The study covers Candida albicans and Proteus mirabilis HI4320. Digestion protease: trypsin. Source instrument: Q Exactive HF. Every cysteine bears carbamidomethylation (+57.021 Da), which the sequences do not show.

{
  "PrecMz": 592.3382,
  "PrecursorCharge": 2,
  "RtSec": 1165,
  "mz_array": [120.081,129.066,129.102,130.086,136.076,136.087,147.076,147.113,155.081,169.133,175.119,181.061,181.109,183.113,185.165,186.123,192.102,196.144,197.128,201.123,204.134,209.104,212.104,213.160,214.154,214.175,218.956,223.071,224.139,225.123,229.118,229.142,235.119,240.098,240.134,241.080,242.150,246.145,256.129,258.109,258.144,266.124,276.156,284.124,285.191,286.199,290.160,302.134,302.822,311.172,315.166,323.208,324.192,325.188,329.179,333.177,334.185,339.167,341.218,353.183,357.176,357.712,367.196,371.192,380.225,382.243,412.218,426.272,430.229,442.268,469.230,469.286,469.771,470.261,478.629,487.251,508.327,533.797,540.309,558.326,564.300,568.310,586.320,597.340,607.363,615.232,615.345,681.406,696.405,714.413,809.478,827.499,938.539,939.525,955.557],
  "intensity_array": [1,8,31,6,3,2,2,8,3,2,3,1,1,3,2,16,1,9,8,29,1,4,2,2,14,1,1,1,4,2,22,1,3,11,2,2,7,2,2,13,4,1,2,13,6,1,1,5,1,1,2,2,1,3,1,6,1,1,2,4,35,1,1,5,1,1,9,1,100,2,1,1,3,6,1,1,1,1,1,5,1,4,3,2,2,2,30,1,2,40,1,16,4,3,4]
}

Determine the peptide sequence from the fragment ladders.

A neutral mass of 1182.662 Da follows from the precursor at m/z 592.3382 with charge 2+.

y series, C-terminal residue first, counted from water plus a proton (19.018):
y1 147.113: +128.095 = K
y2 276.156: +129.043 = E
y3 333.177: +57.021 = G
y4 430.229: +97.052 = P
y5 558.326: +128.097 = K
y6 615.345: +57.019 = G
y7 714.413: +99.068 = V
y8 827.499: +113.086 = L/I
y9 955.557: +128.058 = Q
Gap between the last y ion and the whole peptide (MH+): 228.11 = possibly D + L/I, or E + V, or M + P (order not shown)

b series | from N-terminus | start H+ (1.007):
b2 229.118: +228.111 = possibly D + L/I, or E + V, or M + P (order not shown)
b3 357.176: +128.058 = Q
b4 470.261: +113.085 = L/I

Partial sequence: <228.111>QLVGKPGEK. Read L as L or I.

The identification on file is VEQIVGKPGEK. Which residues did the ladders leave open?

The gap of 228.111 is VE, calculated 228.111.
The peptide's calculated mass is 1182.661 Da.

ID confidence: 0.99
Peaks accounted for: 147.113 (y1), 276.156 (y2), 333.177 (y3), 430.229 (y4), 558.326 (y5), 615.345 (y6), 714.413 (y7), 357.712 (y7^2), 827.499 (y8), 955.557 (y9), 229.118 (b2), 357.176 (b3), 470.261 (b4), 129.102 (y1-H2O), 130.086 (y1-NH3), 258.144 (y2-H2O), 315.166 (y3-H2O), 412.218 (y4-H2O), 540.309 (y5-H2O), 597.340 (y6-H2O), 696.405 (y7-H2O), 469.771 (y9-NH3^2), 533.797 (y10-H2O^2), 339.167 (b3-H2O), 201.123 (a2), 329.179 (a3), 442.268 (a4), 155.081 (PG internal), 185.165 (IV-CO internal), 186.123 (GK internal), 213.160 (IV internal), 214.154 (QI-CO internal), 240.098 (EQ-H2O internal), 242.150 (QI internal), 258.109 (EQ internal), 284.124 (PGE internal), 285.191 (VGK internal), 341.218 (QIV internal), 353.183 (EQI-H2O internal), 371.192 (EQI internal), 382.243 (VGKP internal)